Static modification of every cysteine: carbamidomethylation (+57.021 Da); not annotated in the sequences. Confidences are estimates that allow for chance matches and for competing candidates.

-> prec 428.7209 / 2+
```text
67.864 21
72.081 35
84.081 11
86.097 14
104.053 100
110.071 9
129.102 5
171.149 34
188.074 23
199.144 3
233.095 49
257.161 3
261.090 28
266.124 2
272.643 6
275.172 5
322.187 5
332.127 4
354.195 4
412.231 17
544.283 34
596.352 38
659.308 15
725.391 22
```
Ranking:
- MEALHQK	very strong
Modified residues: none
Elemental formula: C36H61N11O11S
Precursor mass error: -0.0 ppm
Explained intensity: 65%
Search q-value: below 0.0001
Species: Pseudomonas putida
Precursor neutral mass: 855.427 Da
Order not fixed by the main ion series: Q6-K7
Ions assigned:
```text
67.864 21 = none
72.081 35 = none
84.081 11 = immonium K-NH3
86.097 14 = immonium L/I
104.053 100 = immonium M
110.071 9 = immonium H
129.102 5 = y1-H2O
171.149 34 = none
188.074 23 = none
199.144 3 = none
233.095 49 = a2
257.161 3 = y2-H2O
261.090 28 = b2
266.124 2 = int. HQ
272.643 6 = none
275.172 5 = y2
322.187 5 = int. ALH
332.127 4 = b3
354.195 4 = y6-H2O++
412.231 17 = y3
544.283 34 = none
596.352 38 = y5
659.308 15 = none
725.391 22 = y6
```

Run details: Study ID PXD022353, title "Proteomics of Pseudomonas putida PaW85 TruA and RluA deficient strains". Organism of origin: Pseudomonas putida KT2440. Recorded for this sample: strain: PaW85 (KT2440 isogenic); material: whole cells; genotype: rluA deletion; medium: M9 glucose + casamino acids; time: mid-log phase. Proteolysis was carried out with trypsin. Instrument | LTQ Orbitrap XL.